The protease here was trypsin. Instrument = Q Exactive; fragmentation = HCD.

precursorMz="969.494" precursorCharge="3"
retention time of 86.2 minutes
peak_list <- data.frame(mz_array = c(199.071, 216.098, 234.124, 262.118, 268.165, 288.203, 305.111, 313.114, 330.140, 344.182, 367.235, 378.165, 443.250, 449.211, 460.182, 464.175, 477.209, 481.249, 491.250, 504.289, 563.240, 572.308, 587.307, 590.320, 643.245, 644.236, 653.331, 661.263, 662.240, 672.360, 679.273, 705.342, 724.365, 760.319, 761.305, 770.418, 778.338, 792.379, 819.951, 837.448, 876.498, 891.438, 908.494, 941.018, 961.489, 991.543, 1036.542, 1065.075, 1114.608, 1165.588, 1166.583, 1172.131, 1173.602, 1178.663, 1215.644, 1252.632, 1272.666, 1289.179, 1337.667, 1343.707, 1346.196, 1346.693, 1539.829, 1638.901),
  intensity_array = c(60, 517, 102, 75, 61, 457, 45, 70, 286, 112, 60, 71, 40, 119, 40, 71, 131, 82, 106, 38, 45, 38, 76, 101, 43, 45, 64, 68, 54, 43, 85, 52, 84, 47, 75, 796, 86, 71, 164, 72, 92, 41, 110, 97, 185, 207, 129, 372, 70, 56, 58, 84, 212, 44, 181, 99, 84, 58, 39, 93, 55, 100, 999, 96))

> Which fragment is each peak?
288.203 -> y2 +IR; 653.331 -> y5 +SYD; 724.365 -> y6 +A; 837.448 -> y7 +L; 908.494 -> y8 +A; 1036.542 -> y9 +Q; 1173.602 -> y10 +H; 587.307 -> y10²⁺; 1272.666 -> y11 +V; 1343.707 -> y12 +A; 672.360 -> y12²⁺; 1539.829 -> y14 +PV; 770.418 -> y14²⁺; 1638.901 -> y15 +V; 819.951 -> y15²⁺; 876.498 -> y16²⁺ +L; 941.018 -> y17²⁺ +E; 991.543 -> y18²⁺ +T; 1065.075 -> y19²⁺ +F; 1114.608 -> y20²⁺ +V; 1172.131 -> y21²⁺ +D; 1215.644 -> y22²⁺ +S; 1289.179 -> y23²⁺ +F; 1346.196 -> y24²⁺ +N; 216.098 -> b2 +SQ; 330.140 -> b3 +N; 477.209 -> b4 +F; 679.273 -> b6 +SD; 778.338 -> b7 +V; 1252.632 -> b23²⁺; 1337.667 -> y24-NH3²⁺; 199.071 -> b2-NH3; 313.114 -> b3-NH3; 460.182 -> b4-NH3; 661.263 -> b6-H2O; 662.240 -> b6-NH3; 760.319 -> b7-H2O; 761.305 -> b7-NH3; 234.124 -> internal NF-CO; 262.118 -> internal NF; 268.165 -> internal PVA; 344.182 -> internal TEL; 367.235 -> internal VPVA; 378.165 -> internal FTE; 443.250 -> internal TELV; 464.175 -> internal NFSD; 491.250 -> internal FTEL; 1346.693 -> y24²⁺ 13C

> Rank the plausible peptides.
SQNFSDVFTELVPVAVHQALASYDIR
Confidence in the match: very high, 99%
Other candidates: none